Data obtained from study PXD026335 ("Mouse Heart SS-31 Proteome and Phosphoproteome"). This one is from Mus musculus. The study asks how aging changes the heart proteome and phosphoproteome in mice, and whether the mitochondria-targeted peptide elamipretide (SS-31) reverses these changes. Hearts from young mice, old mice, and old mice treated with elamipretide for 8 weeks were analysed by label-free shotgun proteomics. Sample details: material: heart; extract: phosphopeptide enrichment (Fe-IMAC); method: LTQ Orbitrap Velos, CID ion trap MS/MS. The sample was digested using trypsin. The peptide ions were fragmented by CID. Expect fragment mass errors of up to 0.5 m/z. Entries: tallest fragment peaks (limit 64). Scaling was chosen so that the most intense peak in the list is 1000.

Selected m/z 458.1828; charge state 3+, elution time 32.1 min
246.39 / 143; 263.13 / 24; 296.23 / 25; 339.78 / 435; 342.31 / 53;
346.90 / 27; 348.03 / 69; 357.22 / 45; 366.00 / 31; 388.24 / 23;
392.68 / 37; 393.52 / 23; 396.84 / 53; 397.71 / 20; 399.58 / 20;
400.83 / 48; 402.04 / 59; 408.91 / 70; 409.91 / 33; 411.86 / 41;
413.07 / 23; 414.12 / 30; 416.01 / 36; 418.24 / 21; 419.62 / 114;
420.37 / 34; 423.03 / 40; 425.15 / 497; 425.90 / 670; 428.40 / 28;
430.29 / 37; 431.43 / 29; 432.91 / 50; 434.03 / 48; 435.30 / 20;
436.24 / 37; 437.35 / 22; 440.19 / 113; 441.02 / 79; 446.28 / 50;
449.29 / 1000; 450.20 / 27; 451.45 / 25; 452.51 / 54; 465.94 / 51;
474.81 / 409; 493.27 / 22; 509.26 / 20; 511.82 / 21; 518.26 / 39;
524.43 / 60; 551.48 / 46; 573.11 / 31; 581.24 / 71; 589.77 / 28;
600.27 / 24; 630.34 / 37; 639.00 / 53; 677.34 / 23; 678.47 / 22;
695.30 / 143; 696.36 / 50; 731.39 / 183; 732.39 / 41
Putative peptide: GHSMS(ph)DPGVSYR
Probability correct: 0.50
Alternative assignments: GHS(ph)MSDPGVSYR, probability 0.45
Localization is not certain.
Peak labels for the first candidate: 339.78 y6 2+; 425.15 y3 or b8 2+; 425.90 precursor-H3PO4 3+; 474.81 b9 2+; 695.30 b6; 696.36 b6 isotope